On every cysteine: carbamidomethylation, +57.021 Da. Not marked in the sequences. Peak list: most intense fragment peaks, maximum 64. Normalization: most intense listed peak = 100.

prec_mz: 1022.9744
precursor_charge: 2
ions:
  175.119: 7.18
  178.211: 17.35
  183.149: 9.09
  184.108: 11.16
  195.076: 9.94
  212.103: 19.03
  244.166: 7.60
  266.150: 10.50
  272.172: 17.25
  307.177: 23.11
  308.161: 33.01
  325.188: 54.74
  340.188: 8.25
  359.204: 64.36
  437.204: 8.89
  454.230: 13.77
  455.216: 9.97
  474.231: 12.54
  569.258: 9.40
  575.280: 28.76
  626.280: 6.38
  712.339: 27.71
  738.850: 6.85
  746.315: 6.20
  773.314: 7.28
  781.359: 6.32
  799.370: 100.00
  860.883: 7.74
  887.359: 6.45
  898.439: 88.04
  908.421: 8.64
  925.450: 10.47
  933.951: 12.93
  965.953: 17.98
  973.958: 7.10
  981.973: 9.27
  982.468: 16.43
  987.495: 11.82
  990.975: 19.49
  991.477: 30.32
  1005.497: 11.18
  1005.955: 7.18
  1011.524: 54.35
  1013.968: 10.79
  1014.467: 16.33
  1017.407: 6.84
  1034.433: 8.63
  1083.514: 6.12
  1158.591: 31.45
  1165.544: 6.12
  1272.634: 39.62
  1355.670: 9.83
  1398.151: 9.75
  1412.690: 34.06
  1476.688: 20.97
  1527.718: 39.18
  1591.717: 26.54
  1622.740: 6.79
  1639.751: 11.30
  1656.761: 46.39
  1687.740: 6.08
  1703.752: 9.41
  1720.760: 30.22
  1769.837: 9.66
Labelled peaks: y1 +R (175.119), y2 +P (272.172), y3 +S (359.204), y4 +D (474.231), y5 +T (575.280), y6 +H (712.339), y7 +S (799.370), y8 +V (898.439), y9 +I (1011.524), y10 +F (1158.591), y11 +N (1272.634), y13 +GM(ox) (1476.688), y13 2+ (738.850), y14 +D (1591.717), y15 +E (1720.760), y15 2+ (860.883), y17 2+ +PI (965.953), b2 +NP (212.103), b3 +I (325.188), b4 +E (454.230), b5 +D (569.258), b6 +G (626.280), b7 +M(ox) (773.314), b8 +N (887.359), b9 +F (1034.433), y7-H2O (781.359), y12-CH4SO (1355.670), y13-CH4SO (1412.690), y14-CH4SO (1527.718), y15-CH4SO (1656.761), y16-CH4SO (1769.837), y16-H2O 2+ (908.421), y17-CH4SO 2+ (933.951), b2-NH3 (195.076), b3-H2O (307.177), b3-NH3 (308.161), b4-NH3 (437.204), b9-NH3 (1017.407), b10-CH4SO (1083.514), b15-CH4SO (1622.740), a2 (184.108), parent-CH4SO 2+ (990.975), parent-H2O 2+ (1013.968), parent-NH3 2+ (1014.467), internal PIE (340.188), internal PIED (455.216), parent-CH4SO 2+ iso1 (991.477)
Best candidate: NPIEDGM(ox)NFIVSHTDSPR, 0.99
Mods: oxidation on M7
Theoretical neutral mass: 2043.9320 Da
Mass error: +1.1 ppm
Backbone bonds with an ion: 17 of 17
Measured neutral mass: 2043.934 Da
Stretches of unproven order: none

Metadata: The material is from Borreliella burgdorferi. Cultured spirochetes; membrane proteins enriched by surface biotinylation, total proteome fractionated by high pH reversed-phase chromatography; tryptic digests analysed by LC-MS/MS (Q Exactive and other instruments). The sample: run type: fraction series; strain: B31-5A4; extract: total proteome, high pH reversed-phase fractionation; fraction: fraction 5.